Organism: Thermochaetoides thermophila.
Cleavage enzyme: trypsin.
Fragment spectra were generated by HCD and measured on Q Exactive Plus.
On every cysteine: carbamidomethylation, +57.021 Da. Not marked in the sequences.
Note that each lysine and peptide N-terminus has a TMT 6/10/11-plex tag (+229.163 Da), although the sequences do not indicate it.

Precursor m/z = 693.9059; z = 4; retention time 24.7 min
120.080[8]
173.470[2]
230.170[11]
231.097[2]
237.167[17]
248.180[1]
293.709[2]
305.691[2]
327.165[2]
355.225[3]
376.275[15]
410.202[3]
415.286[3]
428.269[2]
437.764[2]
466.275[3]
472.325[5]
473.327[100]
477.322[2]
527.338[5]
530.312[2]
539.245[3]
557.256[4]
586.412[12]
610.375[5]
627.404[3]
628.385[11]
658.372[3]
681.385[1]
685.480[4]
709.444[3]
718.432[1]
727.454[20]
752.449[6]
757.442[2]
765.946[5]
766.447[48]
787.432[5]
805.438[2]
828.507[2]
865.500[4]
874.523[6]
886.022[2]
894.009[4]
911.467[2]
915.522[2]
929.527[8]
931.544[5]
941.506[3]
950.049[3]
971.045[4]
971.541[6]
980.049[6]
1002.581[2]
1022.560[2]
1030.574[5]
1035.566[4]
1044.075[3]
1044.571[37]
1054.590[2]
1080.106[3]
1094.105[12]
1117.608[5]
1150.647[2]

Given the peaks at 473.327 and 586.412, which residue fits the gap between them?
The gap equals 113.085 and corresponds to leucine or isoleucine (L/I), which has a residue mass of 113.084.

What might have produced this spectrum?
#1 PTVTVFGADGKPTGATEVLPK (0.99)

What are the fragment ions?
- 473.33: y2
- 766.45: b11++
- 1044.57: b17++
- 727.45: b5
- 237.17: y2++
- 376.28: y1
- 586.41: y3
- 1094.11: b18++
- 230.17: cleaved tag
- 628.39: b4
- 120.08: immonium F
- 929.53: b15++
- 874.52: b6
- 971.54: b16-NH3++
- 980.05: b16++
- 610.38: b4-H2O
- 1117.61: b9
- 527.34: b3
- 931.54: b7
- 685.48: y4
- 971.05: b16-H2O++
- 1035.57: b17-H2O++
- 894.01: b14++
- 865.50: b13++
- 557.26: int PTGATE
- 709.44: b5-H2O
- 415.29: int GK
- 950.05: y15++
- 828.51: y12++
- 231.10: int TE
- 327.17: int PTGA
- 530.31: int DGK
- 757.44: b11-H2O++
- 886.02: y13++
- 1002.58: b8
- 1150.65: b19++
- 293.71: y3++
- 428.27: b2

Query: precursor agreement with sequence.
The computed m/z is 693.9083; the error is therefore -3.5 ppm.

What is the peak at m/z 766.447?
The annotation at m/z 766.447 is b11++, which stands for the first 11 residues (PTVTVFGADGK), charge 2+.

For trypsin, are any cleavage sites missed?
No missed cleavages.